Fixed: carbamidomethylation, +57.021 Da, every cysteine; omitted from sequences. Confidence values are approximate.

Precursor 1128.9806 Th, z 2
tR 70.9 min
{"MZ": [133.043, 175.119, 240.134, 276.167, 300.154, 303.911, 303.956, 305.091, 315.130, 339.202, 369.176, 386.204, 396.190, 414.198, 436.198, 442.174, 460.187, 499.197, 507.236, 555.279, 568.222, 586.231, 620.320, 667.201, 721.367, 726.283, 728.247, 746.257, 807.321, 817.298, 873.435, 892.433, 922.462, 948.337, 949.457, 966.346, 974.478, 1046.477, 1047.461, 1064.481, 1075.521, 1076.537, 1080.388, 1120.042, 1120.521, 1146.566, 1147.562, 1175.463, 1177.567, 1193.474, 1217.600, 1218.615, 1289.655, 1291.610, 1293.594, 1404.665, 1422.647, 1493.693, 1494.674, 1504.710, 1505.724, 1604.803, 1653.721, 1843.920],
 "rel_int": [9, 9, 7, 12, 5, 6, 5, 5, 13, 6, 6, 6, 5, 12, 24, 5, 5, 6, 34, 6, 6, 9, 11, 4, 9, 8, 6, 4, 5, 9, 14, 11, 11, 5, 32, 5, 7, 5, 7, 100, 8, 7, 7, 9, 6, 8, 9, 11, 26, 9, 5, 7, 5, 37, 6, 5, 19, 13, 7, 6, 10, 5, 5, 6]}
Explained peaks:
  133.043 imm C(cam)
  175.119 y1
  276.167 y2
  300.154 b3
  305.091 internal CGS
  386.204 internal GNTL
  436.198 y3
  442.174 b4-H2O
  460.187 b4
  499.197 b5-H2O
  507.236 y4
  586.231 b6-H2O
  620.320 y5
  721.367 y6
  746.257 b7-H2O
  817.298 b8-H2O
  892.433 y8
  948.337 b9-H2O
  949.457 y9
  966.346 b9
  1046.477 y10-H2O
  1047.461 y10-NH3
  1064.481 y10
  1080.388 b10
  1175.463 b11-H2O
  1177.567 y11
  1193.474 b11
  1291.610 y12
  1422.647 y13
  1493.693 y14
  1653.721 y15
Suggested sequence: EGICGSCAMNIN[Deamidated]GGNTLACTR (prob. 0.99)
Mods: deamidation on N12 | Calculated monoisotopic mass: 2255.9392 Da | Error: +3.3 ppm | Organism: Mus musculus | Observed mass: 2255.947 Da | Order taken from the database: E1-I3, G5-S6, G14-N15

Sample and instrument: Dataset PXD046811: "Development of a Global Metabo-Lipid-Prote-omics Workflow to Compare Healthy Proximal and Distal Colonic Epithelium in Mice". The origin of the sample is Mus musculus. The digest was prepared with trypsin. Peptides were fragmented with HCD and the spectra were recorded on Q Exactive HF-X.